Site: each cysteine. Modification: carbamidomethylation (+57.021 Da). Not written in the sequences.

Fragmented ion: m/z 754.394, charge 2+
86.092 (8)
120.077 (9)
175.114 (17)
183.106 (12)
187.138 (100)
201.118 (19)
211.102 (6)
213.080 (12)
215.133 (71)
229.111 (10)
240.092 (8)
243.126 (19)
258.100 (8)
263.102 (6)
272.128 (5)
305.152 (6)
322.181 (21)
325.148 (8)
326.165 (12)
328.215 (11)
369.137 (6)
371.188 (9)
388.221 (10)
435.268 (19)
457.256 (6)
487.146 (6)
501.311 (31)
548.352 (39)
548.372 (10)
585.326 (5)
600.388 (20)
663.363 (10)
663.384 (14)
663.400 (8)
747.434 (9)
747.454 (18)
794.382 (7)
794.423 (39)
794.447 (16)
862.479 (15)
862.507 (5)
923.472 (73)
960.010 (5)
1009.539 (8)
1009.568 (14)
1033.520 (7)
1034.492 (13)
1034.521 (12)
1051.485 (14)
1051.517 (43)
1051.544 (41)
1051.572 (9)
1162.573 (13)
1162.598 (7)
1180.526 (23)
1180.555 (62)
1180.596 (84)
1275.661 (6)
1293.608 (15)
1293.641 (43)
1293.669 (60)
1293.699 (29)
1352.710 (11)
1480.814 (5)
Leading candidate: TIIEQEMDLLFR (prob. 0.99)
Mods: none
Molecular formula: C67H110N16O21S
Monoisotopic mass: 1506.7752 Da
Cleavages seen: 9 of 11
Taxon: Helicobacter pylori
Precursor neutral mass: 1506.773 Da
Matched peaks: [(322.181, "y2"), (328.215, "b3"), (371.188, "int(IEQ)"), (435.268, "y3"), (457.256, "b4"), (548.352, "y4"), (585.326, "b5"), (663.384, "y5"), (794.423, "y6"), (923.472, "y7"), (1033.520, "y8-H2O"), (1034.492, "y8-NH3"), (1051.517, "y8"), (1162.573, "y9-H2O"), (1180.555, "y9"), (1275.661, "y10-H2O"), (1293.641, "y10")]

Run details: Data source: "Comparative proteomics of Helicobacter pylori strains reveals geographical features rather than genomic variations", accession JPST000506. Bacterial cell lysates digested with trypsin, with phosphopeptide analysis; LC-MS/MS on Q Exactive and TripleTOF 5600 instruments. Experimental condition: organism: Helicobacter pylori. Cleaved with trypsin.